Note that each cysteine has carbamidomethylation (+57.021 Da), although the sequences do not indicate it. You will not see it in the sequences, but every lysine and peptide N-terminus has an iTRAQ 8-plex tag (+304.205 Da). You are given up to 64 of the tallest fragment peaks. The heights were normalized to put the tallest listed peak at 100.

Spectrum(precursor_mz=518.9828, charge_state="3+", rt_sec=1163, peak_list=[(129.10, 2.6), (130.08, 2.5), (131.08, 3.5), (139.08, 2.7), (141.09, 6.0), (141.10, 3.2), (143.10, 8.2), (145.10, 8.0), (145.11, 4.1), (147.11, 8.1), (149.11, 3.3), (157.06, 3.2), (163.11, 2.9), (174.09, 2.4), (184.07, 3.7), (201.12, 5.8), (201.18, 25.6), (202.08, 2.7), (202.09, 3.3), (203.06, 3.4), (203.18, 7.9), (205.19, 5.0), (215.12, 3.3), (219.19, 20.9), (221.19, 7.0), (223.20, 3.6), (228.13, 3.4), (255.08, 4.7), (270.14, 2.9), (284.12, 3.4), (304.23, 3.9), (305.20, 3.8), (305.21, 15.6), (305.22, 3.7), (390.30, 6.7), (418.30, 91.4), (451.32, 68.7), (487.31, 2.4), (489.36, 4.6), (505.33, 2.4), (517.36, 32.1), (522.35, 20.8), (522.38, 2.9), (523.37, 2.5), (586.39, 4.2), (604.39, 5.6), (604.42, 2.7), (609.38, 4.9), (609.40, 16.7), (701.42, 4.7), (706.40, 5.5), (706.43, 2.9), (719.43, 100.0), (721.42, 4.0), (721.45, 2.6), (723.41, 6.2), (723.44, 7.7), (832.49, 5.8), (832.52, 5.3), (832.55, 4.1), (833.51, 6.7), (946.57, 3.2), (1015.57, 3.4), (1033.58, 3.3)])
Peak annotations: int. LN = 228.13; y3++ = 305.20; a1 = 390.30; b1 = 418.30; y1 = 451.32; y2-NH3 = 505.33; b2 = 517.36; y2 = 522.35; b3-H2O = 586.39; b3 = 604.39; y3 = 609.40; b4-H2O = 701.42; y4-NH3 = 706.40; b4 = 719.43; y4 = 723.44; b5 = 832.52; b6 = 946.57; b7-H2O = 1015.57; b7 = 1033.58
Proposed peptide: LVSDLNSAK
Conf.: 99%
Mods: only the fixed ones
Backbone bonds with an ion: 8 of 8
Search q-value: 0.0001
Protein: Triosephosphate isomerase (Ahy_A06g028368, A0A445CR15)
Location: 86-94
Species: Arachis hypogaea
Observed mass: 1553.927 Da
Order not fixed by the main ion series: none

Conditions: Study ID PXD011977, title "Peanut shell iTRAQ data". The sample is from Arachis hypogaea. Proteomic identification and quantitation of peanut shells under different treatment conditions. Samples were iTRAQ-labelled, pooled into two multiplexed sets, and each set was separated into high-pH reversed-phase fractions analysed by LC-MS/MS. Sample conditions: run type: fraction series; material: shell; extract: high-pH reversed-phase peptide fraction; itraq channels: mixed treatment conditions. Protease for the digest: trypsin. MS used: TripleTOF 5600.